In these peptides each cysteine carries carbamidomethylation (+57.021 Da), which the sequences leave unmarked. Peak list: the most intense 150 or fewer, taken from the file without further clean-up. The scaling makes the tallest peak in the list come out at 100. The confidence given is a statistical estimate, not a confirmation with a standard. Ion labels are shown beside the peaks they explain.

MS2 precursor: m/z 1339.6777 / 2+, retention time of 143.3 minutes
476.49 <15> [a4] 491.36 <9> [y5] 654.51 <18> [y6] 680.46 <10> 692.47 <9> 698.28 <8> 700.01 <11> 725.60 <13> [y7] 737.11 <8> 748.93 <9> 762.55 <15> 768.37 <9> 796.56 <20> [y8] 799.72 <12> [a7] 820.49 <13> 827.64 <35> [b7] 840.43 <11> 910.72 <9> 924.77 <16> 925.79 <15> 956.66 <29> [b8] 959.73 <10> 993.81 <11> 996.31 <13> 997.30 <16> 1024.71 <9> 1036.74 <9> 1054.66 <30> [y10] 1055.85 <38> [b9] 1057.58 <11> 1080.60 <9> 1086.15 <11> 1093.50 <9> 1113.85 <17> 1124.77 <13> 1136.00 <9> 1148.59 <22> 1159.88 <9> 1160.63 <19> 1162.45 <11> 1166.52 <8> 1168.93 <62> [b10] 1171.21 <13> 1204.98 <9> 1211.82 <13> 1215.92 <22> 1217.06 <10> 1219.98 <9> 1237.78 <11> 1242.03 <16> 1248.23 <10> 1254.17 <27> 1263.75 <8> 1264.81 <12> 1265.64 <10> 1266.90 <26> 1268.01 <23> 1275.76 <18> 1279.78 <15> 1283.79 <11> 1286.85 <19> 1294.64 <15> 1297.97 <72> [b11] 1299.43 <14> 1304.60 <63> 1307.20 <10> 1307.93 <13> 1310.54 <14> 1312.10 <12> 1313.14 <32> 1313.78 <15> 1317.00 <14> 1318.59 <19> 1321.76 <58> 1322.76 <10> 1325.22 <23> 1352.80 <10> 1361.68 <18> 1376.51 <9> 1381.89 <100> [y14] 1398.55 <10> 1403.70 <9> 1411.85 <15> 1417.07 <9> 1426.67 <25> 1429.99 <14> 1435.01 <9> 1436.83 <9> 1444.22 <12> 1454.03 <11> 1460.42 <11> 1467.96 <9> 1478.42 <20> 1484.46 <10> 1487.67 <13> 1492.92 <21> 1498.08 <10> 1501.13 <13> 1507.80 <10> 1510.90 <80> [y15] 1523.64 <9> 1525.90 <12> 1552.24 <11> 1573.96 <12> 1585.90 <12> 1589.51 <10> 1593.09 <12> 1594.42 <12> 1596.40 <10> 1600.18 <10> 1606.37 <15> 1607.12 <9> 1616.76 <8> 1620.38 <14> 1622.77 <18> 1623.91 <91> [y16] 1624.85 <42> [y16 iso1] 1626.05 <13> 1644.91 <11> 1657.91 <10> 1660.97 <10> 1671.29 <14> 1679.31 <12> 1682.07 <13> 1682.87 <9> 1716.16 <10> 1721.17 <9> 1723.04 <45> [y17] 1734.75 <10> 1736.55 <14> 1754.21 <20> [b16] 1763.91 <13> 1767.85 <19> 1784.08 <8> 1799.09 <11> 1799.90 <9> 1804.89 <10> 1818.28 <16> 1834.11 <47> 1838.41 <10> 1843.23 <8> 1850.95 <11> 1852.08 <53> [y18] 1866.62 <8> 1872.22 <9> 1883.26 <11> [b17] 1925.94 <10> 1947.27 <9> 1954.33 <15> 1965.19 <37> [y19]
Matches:
1. KFDLPIIEVIEGGNVEEAAYTGEGK (almost certain, 99%)
Mods: none | Formula: C120H188N28O41 | Backbone bonds with an ion: 12 of 24 | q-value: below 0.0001

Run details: Material from Staphylococcus aureus subsp. aureus str. Newman was analysed. Recorded for this sample: strain: Newman; material: cells; medium: chemically defined medium without methionine; treatment: methionine addition after methionine deprivation; dose: 10 mM methionine; time: 60 min after methionine addition; method: Orbitrap Elite, label-free. Protein digestion was performed with trypsin. Fragmentation method: CID. Low-resolution MS/MS; allow 0.5 m/z on fragment masses.